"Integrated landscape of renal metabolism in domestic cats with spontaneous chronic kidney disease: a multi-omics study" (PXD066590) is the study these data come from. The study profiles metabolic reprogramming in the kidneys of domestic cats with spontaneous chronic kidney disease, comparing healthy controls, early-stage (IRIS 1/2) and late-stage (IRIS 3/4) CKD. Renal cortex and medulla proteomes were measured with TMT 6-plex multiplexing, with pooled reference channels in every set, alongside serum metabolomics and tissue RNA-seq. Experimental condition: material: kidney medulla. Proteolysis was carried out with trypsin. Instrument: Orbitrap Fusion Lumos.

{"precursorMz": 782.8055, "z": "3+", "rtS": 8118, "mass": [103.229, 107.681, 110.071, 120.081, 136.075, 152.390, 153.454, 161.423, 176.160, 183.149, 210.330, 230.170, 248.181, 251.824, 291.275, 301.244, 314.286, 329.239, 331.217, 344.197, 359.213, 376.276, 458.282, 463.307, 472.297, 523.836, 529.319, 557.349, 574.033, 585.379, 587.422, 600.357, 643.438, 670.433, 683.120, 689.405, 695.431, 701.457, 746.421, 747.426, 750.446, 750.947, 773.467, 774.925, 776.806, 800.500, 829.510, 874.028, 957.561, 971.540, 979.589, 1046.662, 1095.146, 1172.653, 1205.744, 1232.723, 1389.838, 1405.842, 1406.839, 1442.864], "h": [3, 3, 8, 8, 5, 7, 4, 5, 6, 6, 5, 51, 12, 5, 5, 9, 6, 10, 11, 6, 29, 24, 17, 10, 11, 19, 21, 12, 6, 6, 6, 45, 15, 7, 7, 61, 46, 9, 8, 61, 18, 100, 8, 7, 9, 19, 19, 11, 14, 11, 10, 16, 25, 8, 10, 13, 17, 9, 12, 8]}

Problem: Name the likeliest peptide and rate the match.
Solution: (+229.16)-EVAAFPLPFVK(+229.16)PESK(+229.16) (99%)

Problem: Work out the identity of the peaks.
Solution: 747.426 is b5, 689.405 is y4, 230.170 is tag ion, 695.431 is y8^2, 600.357 is b4, 359.213 is b1, 376.276 is y1, 529.319 is b3, 523.836 is y5^2, 829.510 is b11^2, 800.500 is y10^2, 458.282 is b2, 1046.662 is y5, 957.561 is b7, 331.217 is a1, 874.028 is y11^2, 463.307 is y2, 701.457 is PFVK(+229.16) internal, 776.806 is prec-H2O^3, 120.081 is immonium F, 344.197 is PFV internal

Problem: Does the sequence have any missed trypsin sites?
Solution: No, none.

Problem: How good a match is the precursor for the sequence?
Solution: We calculate m/z 782.8062, so the error is -0.9 ppm.

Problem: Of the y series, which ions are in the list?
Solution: y1, y2, y4, y5, y8, y10 and y11.

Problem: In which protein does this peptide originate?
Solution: Glycine cleavage system P protein (GLDC, A0ABI7X759), residues 966 to 980.